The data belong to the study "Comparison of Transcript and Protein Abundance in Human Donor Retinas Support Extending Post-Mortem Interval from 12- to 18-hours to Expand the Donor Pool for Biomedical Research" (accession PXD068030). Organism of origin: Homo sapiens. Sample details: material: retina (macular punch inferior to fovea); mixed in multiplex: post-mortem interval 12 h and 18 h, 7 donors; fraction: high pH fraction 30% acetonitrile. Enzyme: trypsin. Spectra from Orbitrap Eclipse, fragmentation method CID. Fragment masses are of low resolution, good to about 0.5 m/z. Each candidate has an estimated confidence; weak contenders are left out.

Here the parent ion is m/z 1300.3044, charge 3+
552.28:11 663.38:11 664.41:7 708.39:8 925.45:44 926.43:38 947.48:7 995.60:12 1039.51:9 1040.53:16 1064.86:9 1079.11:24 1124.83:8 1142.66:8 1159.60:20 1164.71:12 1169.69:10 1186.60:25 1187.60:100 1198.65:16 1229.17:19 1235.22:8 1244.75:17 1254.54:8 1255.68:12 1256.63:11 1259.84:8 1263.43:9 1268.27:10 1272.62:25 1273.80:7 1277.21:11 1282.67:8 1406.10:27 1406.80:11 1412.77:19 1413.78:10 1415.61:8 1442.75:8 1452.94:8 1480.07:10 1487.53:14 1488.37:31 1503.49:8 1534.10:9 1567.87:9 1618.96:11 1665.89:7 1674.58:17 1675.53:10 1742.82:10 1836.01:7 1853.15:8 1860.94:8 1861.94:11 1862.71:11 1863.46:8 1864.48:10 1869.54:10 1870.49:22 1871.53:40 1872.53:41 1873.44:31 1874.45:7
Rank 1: (+304.21)-SGTIFDNFLITNDEAYAEEFGNETWGVTK(+304.21) with a sodium ion in place of a proton (+21.982 Da); the site is not settled, tentative
Observed mass: 3897.891 Da
Peaks accounted for: 552.28 (y2+), 663.38 (b4+), 708.39 (y4+), 925.45 (b6+), 947.48 (b14++), 995.60 (y6+), 1039.51 (b7+), 1079.11 (y16++), 1164.71 (b18++), 1186.60 (b8+), 1229.17 (b19++), 1235.22 (y19-H2O++), 1282.67 (b9-NH3+), 1412.77 (b10+), 1413.78 (b10+ iso1), 1442.75 (y10+), 1452.94 (b23++), 1487.53 (y23++), 1503.49 (b24++), 1618.96 (y25++), 1674.58 (b27++), 1742.82 (b13+)